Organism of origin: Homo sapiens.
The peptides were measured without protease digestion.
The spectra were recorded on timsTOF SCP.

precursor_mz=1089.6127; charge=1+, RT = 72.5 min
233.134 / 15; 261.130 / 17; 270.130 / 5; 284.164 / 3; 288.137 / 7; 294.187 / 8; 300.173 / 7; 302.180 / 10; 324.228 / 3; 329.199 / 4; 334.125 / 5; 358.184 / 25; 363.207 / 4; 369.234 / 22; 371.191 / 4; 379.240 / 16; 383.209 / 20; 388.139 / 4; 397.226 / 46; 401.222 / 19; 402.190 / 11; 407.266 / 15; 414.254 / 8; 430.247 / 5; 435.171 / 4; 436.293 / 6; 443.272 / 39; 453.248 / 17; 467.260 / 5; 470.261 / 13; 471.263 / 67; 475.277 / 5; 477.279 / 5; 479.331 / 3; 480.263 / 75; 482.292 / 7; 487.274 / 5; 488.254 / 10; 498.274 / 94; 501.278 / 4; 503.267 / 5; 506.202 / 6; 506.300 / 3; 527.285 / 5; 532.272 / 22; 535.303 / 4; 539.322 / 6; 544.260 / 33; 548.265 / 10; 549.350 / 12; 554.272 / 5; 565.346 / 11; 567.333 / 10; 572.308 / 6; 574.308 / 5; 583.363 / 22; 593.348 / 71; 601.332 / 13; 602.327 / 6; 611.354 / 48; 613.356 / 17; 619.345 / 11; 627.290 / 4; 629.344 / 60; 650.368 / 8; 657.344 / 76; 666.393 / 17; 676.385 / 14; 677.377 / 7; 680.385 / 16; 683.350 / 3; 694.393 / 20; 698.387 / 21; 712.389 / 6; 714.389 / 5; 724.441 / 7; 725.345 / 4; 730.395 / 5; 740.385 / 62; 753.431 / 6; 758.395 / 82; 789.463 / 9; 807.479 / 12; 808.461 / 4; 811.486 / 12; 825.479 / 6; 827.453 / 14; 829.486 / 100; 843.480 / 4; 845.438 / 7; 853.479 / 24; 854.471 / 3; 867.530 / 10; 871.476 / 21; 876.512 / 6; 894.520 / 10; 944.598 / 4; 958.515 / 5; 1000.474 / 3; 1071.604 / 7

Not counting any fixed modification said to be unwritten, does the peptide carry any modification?
Yes, namely oxidation on M1.

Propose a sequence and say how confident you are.
M(+15.99)LPLWTLSL
Estimated probability: 0.99

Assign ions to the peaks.
* 619.345 = y5
* 829.486 = y7
* 261.130 = b2
* 358.184 = b3
* 471.263 = b4
* 657.344 = b5
* 758.395 = b6
* 871.476 = b7
* 958.515 = b8
* 601.332 = y5-H2O
* 811.486 = y7-H2O
* 294.187 = b3-CH4SO
* 407.266 = b4-CH4SO
* 453.248 = b4-H2O
* 593.348 = b5-CH4SO
* 694.393 = b6-CH4SO
* 740.385 = b6-H2O
* 807.479 = b7-CH4SO
* 853.479 = b7-H2O
* 894.520 = b8-CH4SO
* 233.134 = a2
* 443.272 = a4
* 629.344 = a5
* 730.395 = a6
* 843.480 = a7
* 1071.604 = parent-H2O
* 324.228 = internal LPL
* 383.209 = internal LWT-H2O
* 397.226 = internal PLW
* 401.222 = internal LWT
* 488.254 = internal WTLS
* 498.274 = internal PLWT
* 611.354 = internal PLWTL
* 698.387 = internal PLWTLS
* 602.327 = y5-H2O+i
* 854.471 = b7-H2O+i